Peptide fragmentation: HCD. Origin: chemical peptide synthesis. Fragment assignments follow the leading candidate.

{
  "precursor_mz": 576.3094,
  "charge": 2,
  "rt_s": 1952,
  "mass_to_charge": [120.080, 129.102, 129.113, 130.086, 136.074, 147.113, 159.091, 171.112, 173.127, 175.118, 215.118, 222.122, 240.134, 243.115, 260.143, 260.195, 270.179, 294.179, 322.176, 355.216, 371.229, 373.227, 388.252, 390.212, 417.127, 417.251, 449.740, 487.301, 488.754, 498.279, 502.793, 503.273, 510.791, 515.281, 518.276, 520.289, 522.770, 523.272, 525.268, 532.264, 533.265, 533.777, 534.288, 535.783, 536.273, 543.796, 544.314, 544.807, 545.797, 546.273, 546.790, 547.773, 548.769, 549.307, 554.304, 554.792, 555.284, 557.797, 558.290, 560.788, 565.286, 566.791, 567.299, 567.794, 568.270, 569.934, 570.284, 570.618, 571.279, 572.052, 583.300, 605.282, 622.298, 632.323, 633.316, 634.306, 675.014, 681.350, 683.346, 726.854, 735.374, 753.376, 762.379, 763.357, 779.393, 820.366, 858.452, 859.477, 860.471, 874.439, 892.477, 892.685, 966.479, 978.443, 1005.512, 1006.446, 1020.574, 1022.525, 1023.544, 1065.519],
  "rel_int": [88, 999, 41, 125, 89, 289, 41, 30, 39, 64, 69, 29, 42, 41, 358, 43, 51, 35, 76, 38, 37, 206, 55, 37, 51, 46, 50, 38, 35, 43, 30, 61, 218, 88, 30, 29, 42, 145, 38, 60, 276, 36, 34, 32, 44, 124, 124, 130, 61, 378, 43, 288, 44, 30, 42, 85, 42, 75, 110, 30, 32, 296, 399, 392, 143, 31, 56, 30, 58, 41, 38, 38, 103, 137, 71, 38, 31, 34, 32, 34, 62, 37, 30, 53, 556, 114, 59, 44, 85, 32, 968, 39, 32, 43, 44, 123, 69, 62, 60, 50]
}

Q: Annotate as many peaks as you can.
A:
120.080: Imm-F
129.102: y1-H2O
130.086: y1-NH3
147.113: y1
243.115: b2-NH3
260.143: b2
260.195: y2
355.216: b3-H2O
371.229: y3-NH3
373.227: b3
388.252: y3
510.791: y8 2+
520.289: b4
567.299: parent-H2O 2+
567.794: parent-NH3 2+
632.323: y5
779.393: y6
892.477: y7
1005.512: b8
1020.574: y8

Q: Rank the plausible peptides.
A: MKIFEDQLK (99%)